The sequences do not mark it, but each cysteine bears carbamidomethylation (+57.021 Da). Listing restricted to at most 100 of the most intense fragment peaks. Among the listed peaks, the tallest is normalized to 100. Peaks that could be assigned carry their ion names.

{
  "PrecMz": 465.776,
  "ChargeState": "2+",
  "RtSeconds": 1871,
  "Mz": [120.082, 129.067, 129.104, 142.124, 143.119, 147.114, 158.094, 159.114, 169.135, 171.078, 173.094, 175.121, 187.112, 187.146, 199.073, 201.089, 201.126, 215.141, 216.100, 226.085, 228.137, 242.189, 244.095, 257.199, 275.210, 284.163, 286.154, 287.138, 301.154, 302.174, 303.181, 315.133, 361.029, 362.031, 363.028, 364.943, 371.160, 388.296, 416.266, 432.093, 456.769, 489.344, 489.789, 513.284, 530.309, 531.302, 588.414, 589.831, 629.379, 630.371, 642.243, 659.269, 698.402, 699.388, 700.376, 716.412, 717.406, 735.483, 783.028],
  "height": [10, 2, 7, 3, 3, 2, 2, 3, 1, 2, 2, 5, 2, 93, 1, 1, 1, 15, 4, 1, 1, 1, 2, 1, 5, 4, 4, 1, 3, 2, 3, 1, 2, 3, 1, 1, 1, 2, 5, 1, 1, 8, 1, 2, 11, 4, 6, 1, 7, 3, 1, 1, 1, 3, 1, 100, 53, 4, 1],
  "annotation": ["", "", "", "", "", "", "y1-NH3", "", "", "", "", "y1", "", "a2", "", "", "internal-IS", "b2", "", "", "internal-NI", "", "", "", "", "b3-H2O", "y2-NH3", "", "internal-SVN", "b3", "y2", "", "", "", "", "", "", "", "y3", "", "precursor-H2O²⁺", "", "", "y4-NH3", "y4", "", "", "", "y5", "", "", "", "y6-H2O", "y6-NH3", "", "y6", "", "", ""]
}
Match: TISVNIQR (0.99)
Mods: none
Molecular formula: C39H71N13O13
Calculated monoisotopic mass: 929.5294 Da
Organism: Homo sapiens
Residues whose order the peaks leave open: T1-I2

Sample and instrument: The sample was sourced from Homo sapiens. enzyme=trypsin. Fragmented by HCD.